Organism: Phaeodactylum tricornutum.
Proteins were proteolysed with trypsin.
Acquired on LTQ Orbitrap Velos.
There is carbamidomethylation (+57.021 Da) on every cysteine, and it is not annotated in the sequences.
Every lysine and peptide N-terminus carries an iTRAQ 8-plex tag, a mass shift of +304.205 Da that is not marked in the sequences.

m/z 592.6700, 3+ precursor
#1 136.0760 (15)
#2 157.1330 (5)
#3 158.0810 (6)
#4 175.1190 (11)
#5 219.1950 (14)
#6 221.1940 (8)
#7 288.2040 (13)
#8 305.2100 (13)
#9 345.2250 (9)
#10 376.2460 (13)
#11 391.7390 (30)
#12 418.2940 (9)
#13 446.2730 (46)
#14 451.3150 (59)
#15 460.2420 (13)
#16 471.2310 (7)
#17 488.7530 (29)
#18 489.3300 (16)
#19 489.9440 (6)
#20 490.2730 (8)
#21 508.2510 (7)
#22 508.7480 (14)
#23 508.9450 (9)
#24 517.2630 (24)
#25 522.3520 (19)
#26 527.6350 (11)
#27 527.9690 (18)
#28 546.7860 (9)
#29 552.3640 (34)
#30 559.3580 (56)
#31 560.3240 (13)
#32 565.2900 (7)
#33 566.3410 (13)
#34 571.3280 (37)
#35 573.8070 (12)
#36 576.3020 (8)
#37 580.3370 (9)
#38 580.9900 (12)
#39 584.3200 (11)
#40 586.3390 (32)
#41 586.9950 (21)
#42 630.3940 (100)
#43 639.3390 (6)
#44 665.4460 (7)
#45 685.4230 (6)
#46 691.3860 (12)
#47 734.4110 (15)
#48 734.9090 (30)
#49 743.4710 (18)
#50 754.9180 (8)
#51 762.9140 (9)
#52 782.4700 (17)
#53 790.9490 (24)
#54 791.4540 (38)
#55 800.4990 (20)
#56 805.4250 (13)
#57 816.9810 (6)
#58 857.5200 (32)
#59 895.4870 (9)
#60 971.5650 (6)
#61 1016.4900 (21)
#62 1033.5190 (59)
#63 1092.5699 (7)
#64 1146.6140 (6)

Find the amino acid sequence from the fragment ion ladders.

Precursor record: m/z 592.6700 | charge 3+ | neutral mass 1774.988 Da.

Start at 19.018 (water plus a proton) and follow the y series from the C-terminus:
y1 175.1190: +156.1012 = R
y3 345.2250: +170.1060 = a gap consistent with A + V, or G + L/I
y4 446.2730: +101.0480 = T
y5 559.3580: +113.0850 = L/I
y6 630.3940: +71.0360 = A
y7 743.4710: +113.0770 = L/I
y8 800.4990: +57.0280 = G
y9 857.5200: +57.0210 = G
y10 971.5650: +114.0450 = N
Intact peptide (MH+) less the final y ion: 804.43 = unidentified residues

Reading the b ions from the N-terminus, with a proton (1.007) as the start:
b1 376.2460: +375.2387 = A with the terminal +304.21
b2 489.3300: +113.0840 = L/I
b4 691.3860: +202.0560 = a gap consistent with D + S
b5 805.4250: +114.0390 = N
b? 1033.5190: +228.0940 = a gap consistent with D + L/I, or E + V, or M + P, or N + N
b? 1146.6140: +113.0950 = L/I

The steps fix AL(202.0560 Da)NNGGLALT(170.1060 Da)R, where a mass stands for residues that they leave open. L = Leu or Ile.

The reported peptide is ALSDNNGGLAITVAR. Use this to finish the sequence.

202.0560: SD, 202.059 by calculation
170.1060: VA, 170.106 by calculation
The peptide's calculated mass is 1774.984 Da.

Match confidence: high, 99%
What each peak is: y6 at 630.39, b8 at 1033.52, y5 at 559.36, y4 at 446.27, y9 at 857.52, precursor-NH3³⁺ at 587.00, b8-NH3 at 1016.49, y8 at 800.50, y7 at 743.47, b2 at 489.33, b1 at 376.25, intact tag at 305.21, b5 at 805.43, b4 at 691.39, y1 at 175.12, y3 at 345.23, b9 at 1146.61, y10 at 971.57